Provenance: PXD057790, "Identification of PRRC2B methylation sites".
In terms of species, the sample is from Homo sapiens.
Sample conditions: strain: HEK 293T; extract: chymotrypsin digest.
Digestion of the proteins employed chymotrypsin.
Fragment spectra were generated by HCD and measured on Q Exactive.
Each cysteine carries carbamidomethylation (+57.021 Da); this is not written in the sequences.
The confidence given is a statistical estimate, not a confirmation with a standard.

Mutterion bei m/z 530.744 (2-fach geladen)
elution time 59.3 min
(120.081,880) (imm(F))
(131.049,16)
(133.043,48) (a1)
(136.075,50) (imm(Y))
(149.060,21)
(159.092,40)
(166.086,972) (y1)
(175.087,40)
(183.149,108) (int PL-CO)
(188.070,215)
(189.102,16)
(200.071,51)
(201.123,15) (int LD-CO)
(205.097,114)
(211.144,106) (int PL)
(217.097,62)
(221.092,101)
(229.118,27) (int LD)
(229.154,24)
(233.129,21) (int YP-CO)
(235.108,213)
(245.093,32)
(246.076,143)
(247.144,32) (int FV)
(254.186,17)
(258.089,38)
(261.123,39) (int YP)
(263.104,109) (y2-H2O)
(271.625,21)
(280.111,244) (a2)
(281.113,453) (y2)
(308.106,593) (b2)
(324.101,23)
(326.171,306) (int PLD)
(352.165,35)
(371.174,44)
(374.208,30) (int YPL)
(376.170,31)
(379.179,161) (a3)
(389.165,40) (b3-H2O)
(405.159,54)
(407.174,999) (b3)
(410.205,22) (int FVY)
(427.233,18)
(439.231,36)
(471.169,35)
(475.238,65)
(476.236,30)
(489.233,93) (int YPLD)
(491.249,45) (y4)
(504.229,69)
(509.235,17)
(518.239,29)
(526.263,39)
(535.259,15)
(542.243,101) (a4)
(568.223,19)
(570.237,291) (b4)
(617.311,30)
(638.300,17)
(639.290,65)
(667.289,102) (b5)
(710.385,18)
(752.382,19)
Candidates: {"CFVYPLDF": 0.99}
Mods: only the fixed ones | Matched intensity: 76% | Bonds covered: 6 of 7 | Measured neutral mass: 1059.473 Da | Order not shown by the fragments: C1-F2